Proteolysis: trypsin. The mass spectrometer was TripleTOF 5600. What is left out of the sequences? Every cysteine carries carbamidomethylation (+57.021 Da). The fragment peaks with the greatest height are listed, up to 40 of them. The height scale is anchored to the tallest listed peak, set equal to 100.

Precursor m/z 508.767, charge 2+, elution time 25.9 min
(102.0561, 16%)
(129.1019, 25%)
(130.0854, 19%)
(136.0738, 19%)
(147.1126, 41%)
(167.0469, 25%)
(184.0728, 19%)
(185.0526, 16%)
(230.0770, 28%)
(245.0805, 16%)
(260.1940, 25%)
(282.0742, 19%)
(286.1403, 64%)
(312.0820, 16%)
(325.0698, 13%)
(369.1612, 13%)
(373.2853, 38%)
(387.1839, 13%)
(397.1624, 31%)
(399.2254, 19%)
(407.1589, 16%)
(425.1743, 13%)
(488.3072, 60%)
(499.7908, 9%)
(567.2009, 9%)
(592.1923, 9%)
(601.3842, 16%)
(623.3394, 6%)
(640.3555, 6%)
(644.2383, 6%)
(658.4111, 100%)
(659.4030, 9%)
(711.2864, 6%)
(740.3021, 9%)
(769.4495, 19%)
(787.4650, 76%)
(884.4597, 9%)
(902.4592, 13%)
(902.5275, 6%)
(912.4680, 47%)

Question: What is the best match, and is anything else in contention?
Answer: NDEGIDLLK (confident, 99%)

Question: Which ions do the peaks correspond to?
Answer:
- 102.0561: immonium E
- 129.1019: y1-H2O+
- 130.0854: y1-NH3+
- 147.1126: y1+
- 230.0770: b2+
- 260.1940: y2+
- 286.1403: GID internal
- 373.2853: y3+
- 399.2254: GIDL internal
- 488.3072: y4+
- 601.3842: y5+
- 658.4111: y6+
- 740.3021: b7-NH3+
- 769.4495: y7-H2O+
- 787.4650: y7+
- 884.4597: y8-H2O+